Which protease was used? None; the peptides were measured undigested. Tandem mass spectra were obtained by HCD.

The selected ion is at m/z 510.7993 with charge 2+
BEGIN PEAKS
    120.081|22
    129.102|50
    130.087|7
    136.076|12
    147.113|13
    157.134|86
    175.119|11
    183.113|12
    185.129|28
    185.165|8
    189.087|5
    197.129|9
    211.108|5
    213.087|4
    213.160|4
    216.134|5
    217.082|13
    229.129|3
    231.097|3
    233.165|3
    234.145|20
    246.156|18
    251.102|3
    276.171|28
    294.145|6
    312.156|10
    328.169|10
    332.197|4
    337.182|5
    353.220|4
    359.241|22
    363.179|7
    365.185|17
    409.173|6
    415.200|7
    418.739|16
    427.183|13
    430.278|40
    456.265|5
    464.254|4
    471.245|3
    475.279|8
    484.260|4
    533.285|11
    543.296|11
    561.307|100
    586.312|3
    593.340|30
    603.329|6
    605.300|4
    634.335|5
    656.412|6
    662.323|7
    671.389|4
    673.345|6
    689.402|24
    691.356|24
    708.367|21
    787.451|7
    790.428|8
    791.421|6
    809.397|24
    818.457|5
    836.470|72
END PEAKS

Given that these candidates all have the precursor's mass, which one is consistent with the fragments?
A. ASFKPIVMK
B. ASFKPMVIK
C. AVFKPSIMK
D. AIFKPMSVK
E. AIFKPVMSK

Best fit: E

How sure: almost certain
Annotation: y(1)+ = 147.11, y(2)+ = 234.15, y(3)+ = 365.19, y(4)+ = 464.25, y(5)+ = 561.31, y(6)+ = 689.40, y(7)+ = 836.47, y(7)++ = 418.74, y(8)++ = 475.28, b(2)+ = 185.13, b(3)+ = 332.20, b(6)+ = 656.41, b(7)+ = 787.45, y(1)-H2O+ = 129.10, y(1)-NH3+ = 130.09, y(2)-H2O+ = 216.13, y(5)-H2O+ = 543.30, y(6)-H2O+ = 671.39, y(7)-H2O+ = 818.46, a(2)+ = 157.13, internal PV = 197.13, internal FK = 276.17, internal PVM = 328.17, internal PVMS = 415.20, internal KPVM = 456.27, imm. F = 120.08